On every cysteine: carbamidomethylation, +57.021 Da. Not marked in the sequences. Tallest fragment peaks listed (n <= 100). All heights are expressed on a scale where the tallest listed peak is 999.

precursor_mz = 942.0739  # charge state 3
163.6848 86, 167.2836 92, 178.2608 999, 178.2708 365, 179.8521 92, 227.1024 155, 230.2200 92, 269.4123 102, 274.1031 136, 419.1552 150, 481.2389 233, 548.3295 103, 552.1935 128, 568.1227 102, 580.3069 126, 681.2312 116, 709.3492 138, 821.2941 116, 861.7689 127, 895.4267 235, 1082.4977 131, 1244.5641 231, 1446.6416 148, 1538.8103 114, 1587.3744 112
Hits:
#1 (+42.01)-SGSYDEASLAPEETTDSFWEVGNYK - 90%
Molecular formula: C124H174N28O48; Precursor error: -1.3 ppm; Matched intensity: 40%; Backbone bonds with an ion: 9 of 24; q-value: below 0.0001; Measured neutral mass: 2823.200 Da; Stretches of unproven order: S1-S3, Y4-D5, A7-E13, D16-F18, G22-K25
Ions assigned:
481.24 → y4
580.31 → y5 +V
709.35 → y6 +E
895.43 → y7 +W
1244.56 → y10 +DSF
1446.64 → y12 +TT
274.10 → b3 +(+42.01)-SGS
552.19 → b5 +YD
681.23 → b6 +E
419.16 → b4-H2O
821.29 → b8-H2O

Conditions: Recorded for this sample: organism: Papio (baboon). The enzyme used for digestion was trypsin. The fragmentation method was HCD, and the measurements were made on Orbitrap Fusion Lumos.